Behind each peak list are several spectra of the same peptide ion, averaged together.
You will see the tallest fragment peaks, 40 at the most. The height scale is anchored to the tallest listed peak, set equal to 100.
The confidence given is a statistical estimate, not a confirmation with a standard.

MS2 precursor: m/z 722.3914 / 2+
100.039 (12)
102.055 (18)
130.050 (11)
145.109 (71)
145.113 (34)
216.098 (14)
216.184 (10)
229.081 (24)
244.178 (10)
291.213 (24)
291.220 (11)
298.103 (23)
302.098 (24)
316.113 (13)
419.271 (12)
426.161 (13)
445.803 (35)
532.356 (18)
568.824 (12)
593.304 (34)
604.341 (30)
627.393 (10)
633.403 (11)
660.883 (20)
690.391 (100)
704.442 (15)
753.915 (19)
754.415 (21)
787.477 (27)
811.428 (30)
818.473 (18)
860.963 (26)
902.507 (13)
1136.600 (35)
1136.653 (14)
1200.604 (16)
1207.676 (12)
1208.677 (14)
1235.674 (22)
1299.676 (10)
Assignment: [+144.1021]-VSFDM[+15.9949]ATLQK[+144.1021]
Assignment confidence: 99%
Could also be: none close
PTMs: an iTRAQ 4-plex tag on the N-terminus, oxidation on M5 and an iTRAQ 4-plex tag on K10
Molecular formula: C58[13C]6H106N14[15N]2O19S
Share of listed intensity explained: 45%
Bond coverage: 7 of 9
Order not fixed by the main ion series: S2-D4
Labelled peaks: 145.109 is cleaved tag, 216.184 is a1+, 244.178 is b1+, 291.213 is y1+, 419.271 is y2+, 532.356 is y3+, 593.304 is b4+, 633.403 is y4+, 690.391 is p-CH4SO++, 704.442 is y5+, 787.477 is y6-CH4SO+, 902.507 is y7-CH4SO+, 1136.600 is y9-CH4SO+, 1200.604 is y9+

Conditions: Derived from Plasmodium falciparum. Tandem mass spectra were obtained by HCD.